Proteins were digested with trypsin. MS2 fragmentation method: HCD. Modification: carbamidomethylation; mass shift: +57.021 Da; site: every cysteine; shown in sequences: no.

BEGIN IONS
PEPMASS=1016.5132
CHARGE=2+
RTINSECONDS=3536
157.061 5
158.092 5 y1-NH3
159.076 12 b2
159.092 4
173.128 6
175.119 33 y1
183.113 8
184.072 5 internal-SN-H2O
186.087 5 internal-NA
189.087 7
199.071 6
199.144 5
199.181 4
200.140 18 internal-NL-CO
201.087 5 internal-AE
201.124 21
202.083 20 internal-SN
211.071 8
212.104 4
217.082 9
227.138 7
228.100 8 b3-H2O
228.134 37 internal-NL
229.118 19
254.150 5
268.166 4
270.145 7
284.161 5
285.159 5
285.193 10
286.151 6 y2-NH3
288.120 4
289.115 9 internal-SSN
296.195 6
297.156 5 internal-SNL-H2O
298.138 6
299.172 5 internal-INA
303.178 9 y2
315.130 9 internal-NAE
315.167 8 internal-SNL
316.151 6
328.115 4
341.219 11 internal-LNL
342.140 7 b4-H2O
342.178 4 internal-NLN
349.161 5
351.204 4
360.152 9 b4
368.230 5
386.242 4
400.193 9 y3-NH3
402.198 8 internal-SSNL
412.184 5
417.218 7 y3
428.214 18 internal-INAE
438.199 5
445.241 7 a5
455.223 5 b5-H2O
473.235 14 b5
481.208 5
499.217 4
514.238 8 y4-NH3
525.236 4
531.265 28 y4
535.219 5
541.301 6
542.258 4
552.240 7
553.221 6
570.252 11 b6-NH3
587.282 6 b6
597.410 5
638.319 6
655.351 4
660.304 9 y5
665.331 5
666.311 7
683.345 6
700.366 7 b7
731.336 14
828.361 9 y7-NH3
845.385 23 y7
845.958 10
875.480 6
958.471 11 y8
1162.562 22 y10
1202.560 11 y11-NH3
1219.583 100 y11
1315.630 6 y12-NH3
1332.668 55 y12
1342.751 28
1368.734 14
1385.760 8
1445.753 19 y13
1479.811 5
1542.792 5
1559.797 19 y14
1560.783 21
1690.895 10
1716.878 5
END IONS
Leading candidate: ASSNLNLLGFGINAENNQR
Posterior probability: 0.99
Lower-ranked matches: none
PTMs: none
Molecular formula: C85H138N28O30
Precursor error: -0.7 ppm
Share of listed intensity explained: 62%
Backbone bonds with an ion: 14 of 18
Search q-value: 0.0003
Precursor neutral mass: 2031.012 Da
Order taken from the database: A1-S2, S3-N4, F10-G11, N13-A14